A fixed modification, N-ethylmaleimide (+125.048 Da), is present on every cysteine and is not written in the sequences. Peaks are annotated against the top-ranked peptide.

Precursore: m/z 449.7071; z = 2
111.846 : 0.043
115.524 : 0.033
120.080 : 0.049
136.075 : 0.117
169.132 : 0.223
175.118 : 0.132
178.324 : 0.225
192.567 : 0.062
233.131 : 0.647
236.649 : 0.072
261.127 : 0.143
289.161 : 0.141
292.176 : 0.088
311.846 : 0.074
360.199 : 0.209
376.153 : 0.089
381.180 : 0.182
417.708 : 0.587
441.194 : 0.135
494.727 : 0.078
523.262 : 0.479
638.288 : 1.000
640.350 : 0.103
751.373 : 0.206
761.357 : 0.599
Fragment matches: 175.12 = y1; 289.16 = y2; 360.20 = y3; 523.26 = y4; 638.29 = y5; 751.37 = y6; 261.13 = b2; 376.15 = b3; 233.13 = a2; 417.71 = prec-CH4SO 2+; 441.19 = prec-NH3 2+; 136.08 = Y immonium
Proposed sequence: M[Oxidation]LDYANR - 99%
Mods: oxidation on M1 | Molecular formula: C37H59N11O13S | Calculated mass: 897.4015 Da | Precursor error: -2.0 ppm | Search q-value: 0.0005 | Species: Rhodotorula toruloides | Observed mass: 897.400 Da

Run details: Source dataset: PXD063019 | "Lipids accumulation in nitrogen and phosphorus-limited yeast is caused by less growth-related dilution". The study's record names Yarrowia lipolytica and Rhodotorula toruloides. The sample: strain: IFO0880; material: cells; method: label-free data-dependent acquisition, Orbitrap Fusion Lumos. Digestion: trypsin. Fragmentation | HCD.